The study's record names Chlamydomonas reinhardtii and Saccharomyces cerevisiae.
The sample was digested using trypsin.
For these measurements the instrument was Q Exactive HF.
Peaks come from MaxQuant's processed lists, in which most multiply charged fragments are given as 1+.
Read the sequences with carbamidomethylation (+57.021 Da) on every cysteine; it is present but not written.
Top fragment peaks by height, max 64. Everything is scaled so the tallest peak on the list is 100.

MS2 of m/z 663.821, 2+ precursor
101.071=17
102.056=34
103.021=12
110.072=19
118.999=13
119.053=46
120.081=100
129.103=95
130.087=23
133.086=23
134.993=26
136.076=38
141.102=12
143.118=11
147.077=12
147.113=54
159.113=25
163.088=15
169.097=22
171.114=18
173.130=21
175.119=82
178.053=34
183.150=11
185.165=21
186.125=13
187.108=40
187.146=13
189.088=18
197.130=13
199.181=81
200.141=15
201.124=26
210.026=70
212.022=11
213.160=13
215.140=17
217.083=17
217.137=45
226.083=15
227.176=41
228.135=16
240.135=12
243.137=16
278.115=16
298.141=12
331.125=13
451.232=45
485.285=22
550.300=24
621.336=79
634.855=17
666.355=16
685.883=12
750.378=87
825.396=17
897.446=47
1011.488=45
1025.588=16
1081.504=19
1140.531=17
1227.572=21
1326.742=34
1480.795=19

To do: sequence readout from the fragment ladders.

The precursor has m/z 663.821 and charge 2+, which gives a neutral mass of 1325.627 Da.

Reading from the C-terminal end, the y series starts at water plus a proton (19.018):
y1 175.119: +156.101 = R
y3 451.232: +276.113 = possibly E + F
y4 550.300: +99.068 = V
y5 621.336: +71.036 = A
y6 750.378: +129.042 = E
y7 897.446: +147.068 = F
y8 1011.488: +114.042 = N
y9 1140.531: +129.043 = E
y10 1227.572: +87.041 = S
From the end of the y ladder to the whole peptide (MH+): 99.06 = V

Putting the steps together: VSENFEAV[gap 276.113]R. This is not a full sequence.

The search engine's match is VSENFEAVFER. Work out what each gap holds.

- FE: calculated 276.111, observed 276.113
Peptide mass: 1325.625 Da (calculated).

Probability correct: 99%
Peaks accounted for: 102.06 (E immonium); 120.08 (F immonium); 159.11 (a2); 169.10 (b2-H2O); 175.12 (y1); 187.11 (b2); 298.14 (b3-H2O); 331.13 (int. SEN); 451.23 (y3); 550.30 (y4); 621.34 (y5); 750.38 (y6); 897.45 (y7); 1011.49 (y8); 1140.53 (y9); 1227.57 (y10)